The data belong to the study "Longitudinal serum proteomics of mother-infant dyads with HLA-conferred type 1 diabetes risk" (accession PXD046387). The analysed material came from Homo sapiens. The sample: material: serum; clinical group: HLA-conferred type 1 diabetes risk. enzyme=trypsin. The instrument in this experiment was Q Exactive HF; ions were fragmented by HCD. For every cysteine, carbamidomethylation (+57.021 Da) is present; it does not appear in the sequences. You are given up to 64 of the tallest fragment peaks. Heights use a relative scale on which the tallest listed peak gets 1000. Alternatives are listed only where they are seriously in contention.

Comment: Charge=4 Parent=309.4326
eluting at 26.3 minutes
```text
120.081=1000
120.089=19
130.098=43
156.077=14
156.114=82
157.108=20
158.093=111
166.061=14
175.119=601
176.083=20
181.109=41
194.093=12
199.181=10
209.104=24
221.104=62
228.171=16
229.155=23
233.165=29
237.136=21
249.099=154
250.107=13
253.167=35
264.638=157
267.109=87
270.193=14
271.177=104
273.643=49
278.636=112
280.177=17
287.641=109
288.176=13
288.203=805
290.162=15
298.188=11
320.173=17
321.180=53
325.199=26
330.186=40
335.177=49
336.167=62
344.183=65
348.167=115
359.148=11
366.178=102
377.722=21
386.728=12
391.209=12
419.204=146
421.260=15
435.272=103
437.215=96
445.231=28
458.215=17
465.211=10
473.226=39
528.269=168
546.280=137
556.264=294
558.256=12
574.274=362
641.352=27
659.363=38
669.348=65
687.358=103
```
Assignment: EHVAHLLFLR
Posterior probability: 99%
Formula: C58H91N17O13
Precursor error: +2.5 ppm
Share of listed intensity explained: 80%
Bond coverage: 8 of 9
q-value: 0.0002
Observed mass: 1233.701 Da
Order not shown by the fragments: E1-H2
Peak assignments:
```text
120.081=1000 [Imm-F]
120.089=19 [unknown]
130.098=43 [unknown]
156.077=14 [unknown]
156.114=82 [unknown]
157.108=20 [y1-H2O]
158.093=111 [y1-NH3]
166.061=14 [unknown]
175.119=601 [y1]
176.083=20 [unknown]
181.109=41 [internal AH-CO]
194.093=12 [unknown]
199.181=10 [unknown]
209.104=24 [internal AH]
221.104=62 [unknown]
228.171=16 [unknown]
229.155=23 [unknown]
233.165=29 [unknown]
237.136=21 [internal HV]
249.099=154 [b2-H2O]
250.107=13 [unknown]
253.167=35 [unknown]
264.638=157 [unknown]
267.109=87 [b2]
270.193=14 [y2-H2O]
271.177=104 [y2-NH3]
273.643=49 [unknown]
278.636=112 [b5-H2O++]
280.177=17 [unknown]
287.641=109 [b5++]
288.176=13 [unknown]
288.203=805 [y2]
290.162=15 [unknown]
298.188=11 [unknown]
320.173=17 [unknown]
321.180=53 [unknown]
325.199=26 [unknown]
330.186=40 [unknown]
335.177=49 [b6-H2O++]
336.167=62 [unknown]
344.183=65 [b6++]
348.167=115 [b3-H2O]
359.148=11 [unknown]
366.178=102 [b3]
377.722=21 [unknown]
386.728=12 [unknown]
391.209=12 [unknown]
419.204=146 [b4-H2O]
421.260=15 [unknown]
435.272=103 [y3]
437.215=96 [b4]
445.231=28 [internal HVAH]
458.215=17 [unknown]
465.211=10 [unknown]
473.226=39 [unknown]
528.269=168 [unknown]
546.280=137 [a5]
556.264=294 [b5-H2O]
558.256=12 [unknown]
574.274=362 [b5]
641.352=27 [unknown]
659.363=38 [a6]
669.348=65 [b6-H2O]
687.358=103 [b6]
```